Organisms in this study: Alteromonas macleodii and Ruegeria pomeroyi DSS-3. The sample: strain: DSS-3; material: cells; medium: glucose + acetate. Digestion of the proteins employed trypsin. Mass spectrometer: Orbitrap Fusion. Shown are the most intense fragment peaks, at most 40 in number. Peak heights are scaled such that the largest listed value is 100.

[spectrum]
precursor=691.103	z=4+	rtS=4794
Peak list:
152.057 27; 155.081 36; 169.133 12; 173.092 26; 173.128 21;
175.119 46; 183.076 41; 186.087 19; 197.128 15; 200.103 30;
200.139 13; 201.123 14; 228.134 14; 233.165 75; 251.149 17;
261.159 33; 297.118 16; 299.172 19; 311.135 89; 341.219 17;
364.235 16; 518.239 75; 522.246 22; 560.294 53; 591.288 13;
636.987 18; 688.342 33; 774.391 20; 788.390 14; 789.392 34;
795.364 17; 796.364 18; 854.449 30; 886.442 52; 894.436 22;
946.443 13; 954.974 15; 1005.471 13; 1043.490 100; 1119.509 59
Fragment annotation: 175.119 -> y1 | 560.294 -> y4 | 774.391 -> y6 | 946.443 -> y8 | 1043.490 -> y9 | 522.246 -> y9 2+ | 788.390 -> y14 2+ | 886.442 -> y16 2+ | 954.974 -> y17 2+ | 636.987 -> y17 3+ | 854.449 -> y23 3+ | 183.076 -> b2-H2O | 311.135 -> b3-H2O | 173.092 -> a2 | 155.081 -> PG internal | 169.133 -> PV-CO internal | 186.087 -> AN internal | 197.128 -> PV internal | 200.103 -> AQ internal | 200.139 -> NL-CO internal | 228.134 -> NL internal | 251.149 -> IH internal | 299.172 -> ANL internal | 341.219 -> NLL internal | 364.235 -> LIH internal
Best candidate: EAQANLLIHPVVGM[Oxidation]TKPGDVDHFTR [90%]
Mods: oxidation on M14 | Molecular formula: C121H193N35O37S | Theoretical neutral mass: 2760.4017 Da | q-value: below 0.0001 | From protein: Adenylyl-sulfate kinase (sat, Q5LV02) | Taxon: Ruegeria pomeroyi
Probably co-isolated: FLSDQTGLPMDR, charge 2, m/z 690.33; its peaks: 261.159 -> b2 | 518.239 -> y4 | 688.342 -> y6 | 789.392 -> y7 | 1119.509 -> y10